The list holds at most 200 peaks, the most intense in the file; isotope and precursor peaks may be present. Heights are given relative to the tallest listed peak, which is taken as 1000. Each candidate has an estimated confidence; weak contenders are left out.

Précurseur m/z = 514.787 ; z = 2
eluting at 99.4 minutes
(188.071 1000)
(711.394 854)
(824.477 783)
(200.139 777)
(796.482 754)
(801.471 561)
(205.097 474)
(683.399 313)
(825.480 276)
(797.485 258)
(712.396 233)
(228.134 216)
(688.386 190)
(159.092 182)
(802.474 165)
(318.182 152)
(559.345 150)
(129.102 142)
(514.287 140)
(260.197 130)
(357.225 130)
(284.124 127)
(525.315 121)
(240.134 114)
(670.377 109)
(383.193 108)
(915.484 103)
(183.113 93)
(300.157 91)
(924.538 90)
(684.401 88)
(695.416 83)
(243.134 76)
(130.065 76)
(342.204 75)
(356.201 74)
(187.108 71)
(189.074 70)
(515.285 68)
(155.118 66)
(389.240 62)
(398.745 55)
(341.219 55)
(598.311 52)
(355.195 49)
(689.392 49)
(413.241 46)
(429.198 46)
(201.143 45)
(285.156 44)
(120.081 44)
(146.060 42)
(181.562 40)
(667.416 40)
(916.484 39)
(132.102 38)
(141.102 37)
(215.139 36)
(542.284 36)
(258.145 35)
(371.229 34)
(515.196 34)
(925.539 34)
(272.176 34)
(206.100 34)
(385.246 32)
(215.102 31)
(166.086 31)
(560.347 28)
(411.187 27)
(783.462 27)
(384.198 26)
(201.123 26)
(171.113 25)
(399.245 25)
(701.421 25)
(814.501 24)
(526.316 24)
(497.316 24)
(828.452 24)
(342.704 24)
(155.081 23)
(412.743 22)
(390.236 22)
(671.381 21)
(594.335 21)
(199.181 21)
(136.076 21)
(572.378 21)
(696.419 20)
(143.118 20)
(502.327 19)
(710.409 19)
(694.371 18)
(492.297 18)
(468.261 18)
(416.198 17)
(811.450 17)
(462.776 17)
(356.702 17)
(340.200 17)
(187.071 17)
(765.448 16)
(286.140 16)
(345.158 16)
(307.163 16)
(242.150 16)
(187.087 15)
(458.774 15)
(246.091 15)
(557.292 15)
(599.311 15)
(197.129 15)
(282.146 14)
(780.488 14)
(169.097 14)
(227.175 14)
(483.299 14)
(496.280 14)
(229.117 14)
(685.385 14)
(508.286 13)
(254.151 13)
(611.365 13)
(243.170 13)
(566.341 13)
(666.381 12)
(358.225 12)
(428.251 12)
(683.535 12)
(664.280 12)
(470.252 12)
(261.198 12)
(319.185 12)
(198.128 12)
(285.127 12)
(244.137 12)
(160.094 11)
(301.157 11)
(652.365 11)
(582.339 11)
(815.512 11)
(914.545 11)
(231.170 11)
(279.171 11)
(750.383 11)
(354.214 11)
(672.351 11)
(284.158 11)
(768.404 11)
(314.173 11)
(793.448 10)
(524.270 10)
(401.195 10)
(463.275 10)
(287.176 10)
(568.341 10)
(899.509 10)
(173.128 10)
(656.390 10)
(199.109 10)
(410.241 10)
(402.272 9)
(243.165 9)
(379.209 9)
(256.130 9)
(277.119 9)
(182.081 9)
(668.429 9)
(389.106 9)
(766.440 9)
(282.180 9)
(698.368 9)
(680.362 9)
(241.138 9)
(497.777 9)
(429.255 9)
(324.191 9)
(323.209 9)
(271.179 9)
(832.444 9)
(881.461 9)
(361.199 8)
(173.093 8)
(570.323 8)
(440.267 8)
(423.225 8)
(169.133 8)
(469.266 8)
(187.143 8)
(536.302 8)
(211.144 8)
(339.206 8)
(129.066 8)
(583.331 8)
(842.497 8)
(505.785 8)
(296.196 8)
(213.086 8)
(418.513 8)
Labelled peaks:
y1 +W: 205.097
y2 +L: 318.182
y5 +PAW: 672.351
y6 +R: 828.452
y7 +S: 915.484
b2 +IS: 201.123
b3 +R: 357.225
b5 +PA: 525.315
b6 +W: 711.394
b6 2+: 356.201
b7 +L: 824.477
b7 2+: 412.743
y1-H2O: 187.087
b2-H2O: 183.113
b3-NH3: 340.200
b5-NH3: 508.286
b6-NH3: 694.371
a2: 173.128
a5: 497.316
a6: 683.399
a7: 796.482
precursor-H2O 2+: 505.785
PAWL internal: 468.261
Imm-W: 159.092
Imm-W isotope: 160.094
y1 isotope: 206.100
y2 isotope: 319.185
b6 2+ isotope: 356.702
b3 isotope: 358.225
PAWL internal isotope: 469.266
b5 isotope: 526.316
a6 isotope: 684.401
b6 isotope: 712.396
a7 isotope: 797.485
b7 isotope: 825.480
y7 isotope: 916.484
Best match: ISRPAWLW
Conf.: high
Alternatives: none
Share of listed intensity explained: 42%; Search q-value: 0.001; Specificity: one end was not made by the enzyme

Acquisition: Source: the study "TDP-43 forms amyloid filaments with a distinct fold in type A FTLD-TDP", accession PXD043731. This one is from Homo sapiens. Sarkosyl-insoluble, pronase-treated TDP-43 filaments dissolved in HFIP, reduced, alkylated, chymotrypsin-digested, STAGE-tip fractionated; nanoLC C18 (HSS T3) on Orbitrap Eclipse, DDA HCD MS2. Cleavage enzyme: chymotrypsin. Measured on Orbitrap Eclipse (HCD).